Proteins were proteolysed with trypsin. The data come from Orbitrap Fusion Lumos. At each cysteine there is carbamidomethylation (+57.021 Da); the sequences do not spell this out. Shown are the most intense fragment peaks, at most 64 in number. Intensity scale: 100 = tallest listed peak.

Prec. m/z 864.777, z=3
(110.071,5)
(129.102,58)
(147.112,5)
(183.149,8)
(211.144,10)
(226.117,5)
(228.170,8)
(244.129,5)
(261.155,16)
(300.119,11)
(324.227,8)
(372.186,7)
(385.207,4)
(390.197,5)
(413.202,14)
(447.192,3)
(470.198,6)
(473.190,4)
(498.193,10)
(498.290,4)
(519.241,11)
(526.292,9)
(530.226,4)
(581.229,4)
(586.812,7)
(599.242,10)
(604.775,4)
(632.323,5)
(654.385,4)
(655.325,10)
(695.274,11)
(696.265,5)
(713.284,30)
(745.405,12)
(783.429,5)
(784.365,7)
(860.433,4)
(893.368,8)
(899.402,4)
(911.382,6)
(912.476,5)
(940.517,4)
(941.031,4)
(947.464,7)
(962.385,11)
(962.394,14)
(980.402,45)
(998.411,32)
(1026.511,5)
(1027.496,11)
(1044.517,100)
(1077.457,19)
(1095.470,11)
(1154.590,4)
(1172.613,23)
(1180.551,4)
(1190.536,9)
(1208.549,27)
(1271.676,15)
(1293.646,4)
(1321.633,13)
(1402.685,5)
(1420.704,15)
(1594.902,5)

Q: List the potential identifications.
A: TGSDHTNPTSPLLVKPSDLLEENK
How sure: 99%
Other contenders: nothing close

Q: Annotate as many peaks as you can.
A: 147.112 = y(1), 261.155 = y(2), 390.197 = y(3), 519.241 = y(4), 632.323 = y(5), 745.405 = y(6), 860.433 = y(7), 947.464 = y(8), 1044.517 = y(9), 1172.613 = y(10), 586.812 = y(10)^2, 1271.676 = y(11), 1594.902 = y(14), 940.517 = y(17)^2, 498.193 = b(5), 599.242 = b(6), 713.284 = b(7), 911.382 = b(9), 998.411 = b(10), 1095.470 = b(11), 1208.549 = b(12), 604.775 = b(12)^2, 1321.633 = b(13), 1420.704 = b(14), 129.102 = y(1)-18, 244.129 = y(2)-17, 372.186 = y(3)-18, 1026.511 = y(9)-18, 1027.496 = y(9)-17, 1154.590 = y(10)-18, 581.229 = b(6)-18, 695.274 = b(7)-18, 893.368 = b(9)-18, 447.192 = b(9)-18^2, 980.402 = b(10)-18, 1077.457 = b(11)-18, 1190.536 = b(12)-18, 1402.685 = b(14)-18, 470.198 = a(5), 1180.551 = a(12), 1293.646 = a(13), 183.149 = int(PL-28), 211.144 = int(PL), 228.170 = int(VK), 300.119 = int(PSD), 324.227 = int(PLL), 413.202 = int(PSDL), 655.325 = int(PSDLLE), 110.071 = imm H